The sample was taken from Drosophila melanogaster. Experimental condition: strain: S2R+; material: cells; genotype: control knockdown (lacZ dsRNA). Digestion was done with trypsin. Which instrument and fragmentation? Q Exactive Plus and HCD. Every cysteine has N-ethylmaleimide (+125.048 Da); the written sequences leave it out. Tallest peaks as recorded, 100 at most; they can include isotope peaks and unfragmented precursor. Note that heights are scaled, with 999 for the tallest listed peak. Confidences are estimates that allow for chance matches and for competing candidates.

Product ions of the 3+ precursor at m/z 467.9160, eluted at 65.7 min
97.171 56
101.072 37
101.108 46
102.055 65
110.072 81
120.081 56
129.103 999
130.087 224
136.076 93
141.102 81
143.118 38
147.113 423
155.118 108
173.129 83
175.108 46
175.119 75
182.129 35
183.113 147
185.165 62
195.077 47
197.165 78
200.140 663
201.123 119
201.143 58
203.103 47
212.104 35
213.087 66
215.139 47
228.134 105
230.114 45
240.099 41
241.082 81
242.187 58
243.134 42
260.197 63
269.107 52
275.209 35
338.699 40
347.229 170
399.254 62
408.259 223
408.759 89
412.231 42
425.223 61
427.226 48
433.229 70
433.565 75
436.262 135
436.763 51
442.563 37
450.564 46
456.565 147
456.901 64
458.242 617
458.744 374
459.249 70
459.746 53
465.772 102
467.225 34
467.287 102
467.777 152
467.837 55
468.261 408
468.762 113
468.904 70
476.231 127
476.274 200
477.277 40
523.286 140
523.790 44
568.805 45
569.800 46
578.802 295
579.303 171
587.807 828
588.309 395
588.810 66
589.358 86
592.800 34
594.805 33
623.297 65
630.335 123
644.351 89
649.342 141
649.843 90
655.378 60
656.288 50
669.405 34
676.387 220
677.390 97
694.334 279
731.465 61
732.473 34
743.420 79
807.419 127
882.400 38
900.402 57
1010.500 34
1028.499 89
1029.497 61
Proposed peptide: NIEDDERALAKK
Chance of being right: 0.99
Lower-ranked matches: n/a
Modified residues: none
Elemental formula: C58H100N18O22
Explained intensity: 42%
Backbone bonds with an ion: 7 of 11
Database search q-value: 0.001
Peaks accounted for: 129.103 = y1-H2O; 587.807 = y10++; 200.140 = a2; 147.113 = y1; 588.309 = y10++ isotope; 578.802 = y10-H2O++; 130.087 = y1-NH3; 408.259 = y7++; 579.303 = y10-H2O++ isotope; 523.286 = y9++; 228.134 = b2; 465.772 = y8++; 644.351 = y11++; 408.759 = y7++ isotope; 588.810 = y10++ 2nd isotope; 102.055 = imm. E; 399.254 = y7-H2O++; 201.143 = a2 isotope; 101.108 = imm. K; 523.790 = y9++ isotope; 275.209 = y2